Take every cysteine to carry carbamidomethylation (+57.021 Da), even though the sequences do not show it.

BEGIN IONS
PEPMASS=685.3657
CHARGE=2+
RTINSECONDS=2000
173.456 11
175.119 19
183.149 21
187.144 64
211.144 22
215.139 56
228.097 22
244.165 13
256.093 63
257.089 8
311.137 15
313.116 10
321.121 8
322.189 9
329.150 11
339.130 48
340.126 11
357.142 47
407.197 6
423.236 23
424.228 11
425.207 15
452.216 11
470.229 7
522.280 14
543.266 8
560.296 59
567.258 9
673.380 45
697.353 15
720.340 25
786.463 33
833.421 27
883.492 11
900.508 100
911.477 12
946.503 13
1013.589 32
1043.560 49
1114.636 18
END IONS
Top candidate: [+26.0157]-DNTINLIHTFR
Confidence in the match: high, 90%
Close rivals: none
Modified residues: an acetaldehyde adduct on the N-terminus
Bond coverage: 9 of 10
Protein's organism: Mus musculus
Neutral mass: 1368.717 Da
Order not fixed by the main ion series: D1-N2
Annotation: 900.508 (y7), 187.144 (internal TI-28), 256.093 (b2), 560.296 (y4), 215.139 (internal TI), 339.130 (b3-18), 357.142 (b3), 673.380 (y5), 786.463 (y6), 1013.589 (y8), 423.236 (y3), 228.097 (a2), 175.119 (y1), 1114.636 (y9), 697.353 (b6), 329.150 (a3), 452.216 (b4-18), 322.189 (y2), 543.266 (y4-17), 470.229 (b4)

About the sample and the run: organism=Mus musculus. Sample conditions: material: cerebral cortex; treatment: naive (no nerve injury); fraction: 5. Enzymatic digestion was performed using trypsin. Precursors were fragmented using HCD; instrument: Orbitrap Fusion.